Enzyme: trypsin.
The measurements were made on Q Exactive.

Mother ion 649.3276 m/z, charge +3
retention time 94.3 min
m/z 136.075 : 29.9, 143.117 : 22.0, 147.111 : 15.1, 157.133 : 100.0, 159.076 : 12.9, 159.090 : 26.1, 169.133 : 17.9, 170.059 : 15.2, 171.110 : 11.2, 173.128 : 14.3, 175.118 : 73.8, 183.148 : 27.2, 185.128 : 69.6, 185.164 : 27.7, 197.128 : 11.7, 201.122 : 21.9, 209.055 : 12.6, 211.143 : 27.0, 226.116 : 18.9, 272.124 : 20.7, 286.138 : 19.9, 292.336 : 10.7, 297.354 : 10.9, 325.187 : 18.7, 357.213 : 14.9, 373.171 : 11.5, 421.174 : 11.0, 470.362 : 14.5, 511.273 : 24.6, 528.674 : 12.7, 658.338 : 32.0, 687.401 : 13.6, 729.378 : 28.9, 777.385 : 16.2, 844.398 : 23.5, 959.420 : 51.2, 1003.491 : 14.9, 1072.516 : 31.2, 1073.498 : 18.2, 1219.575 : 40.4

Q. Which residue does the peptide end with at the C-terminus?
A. The residue is arginine (R).

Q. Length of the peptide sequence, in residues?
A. It contains 19 residues.

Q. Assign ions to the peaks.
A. 175.118 y1, 511.273 y5, 658.338 y6, 729.378 y7, 844.398 y8, 959.420 y9, 1072.516 y10, 1219.575 y11, 185.128 b2, 325.187 b4-18, 157.133 a2, 143.117 int. LG-28, 159.076 int. AS, 171.110 int. LG, 173.128 int. SL-28, 201.122 int. SL, 272.124 int. GDV, 286.138 int. LGD, 373.171 int. SLGD

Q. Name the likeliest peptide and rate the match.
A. ALASLGDVFIN[Deamidated]DAFGAAHR
Chance of being right: 99%

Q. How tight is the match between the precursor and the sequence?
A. The theoretical value, m/z 649.3304, yields a relative error of -4.3 ppm.

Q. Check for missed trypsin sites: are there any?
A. None were missed.